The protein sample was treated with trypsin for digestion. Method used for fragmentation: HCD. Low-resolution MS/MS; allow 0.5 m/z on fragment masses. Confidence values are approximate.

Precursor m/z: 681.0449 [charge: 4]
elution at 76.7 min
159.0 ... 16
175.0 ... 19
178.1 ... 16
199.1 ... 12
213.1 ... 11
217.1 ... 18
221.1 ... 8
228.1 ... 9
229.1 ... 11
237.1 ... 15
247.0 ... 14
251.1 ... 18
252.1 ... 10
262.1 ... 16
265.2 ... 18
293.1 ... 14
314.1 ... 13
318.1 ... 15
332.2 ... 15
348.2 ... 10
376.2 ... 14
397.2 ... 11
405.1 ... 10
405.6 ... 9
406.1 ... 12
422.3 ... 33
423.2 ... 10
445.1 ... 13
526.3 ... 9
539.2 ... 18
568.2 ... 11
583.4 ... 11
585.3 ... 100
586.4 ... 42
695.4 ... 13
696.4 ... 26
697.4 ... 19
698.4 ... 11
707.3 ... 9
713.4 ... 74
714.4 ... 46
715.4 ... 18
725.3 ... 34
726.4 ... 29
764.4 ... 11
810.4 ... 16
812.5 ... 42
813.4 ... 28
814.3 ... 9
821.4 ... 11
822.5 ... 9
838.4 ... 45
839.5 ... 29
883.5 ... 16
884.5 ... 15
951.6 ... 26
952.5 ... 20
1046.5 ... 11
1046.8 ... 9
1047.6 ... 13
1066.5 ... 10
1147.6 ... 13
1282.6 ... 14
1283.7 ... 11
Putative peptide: GNDDHWIIDTDYETYAVQYSC[+57.0215]R 99%
Modified residues: carbamidomethylation on C21; Elemental formula: C118H165N31O42S; Mass error: +2.0 ppm; Backbone bonds with an ion: 13 of 21; Order not shown by the fragments: G1-H5, T10-D11, Y12-E13, S20-C21
Peak labels: y1 at 175.0, y3 at 422.3, y4 at 585.3, y5 at 713.4, y6 at 812.5, y7 at 883.5, y8 at 1046.5, y9 at 1147.6, b5 at 539.2, b6 at 725.3, b8 at 951.6, b9 at 1066.5, b11 at 1282.6, y5-H2O at 695.4, y5-NH3 at 696.4, b6-H2O at 707.3, b7-NH3 at 821.4, a7 at 810.4, b7 or b14^2 at 838.4, immonium W at 159.0, y3 M+1 at 423.2, y4 M+1 at 586.4, y6 M+1 at 813.4, b8 M+1 at 952.5, b11 M+1 at 1283.7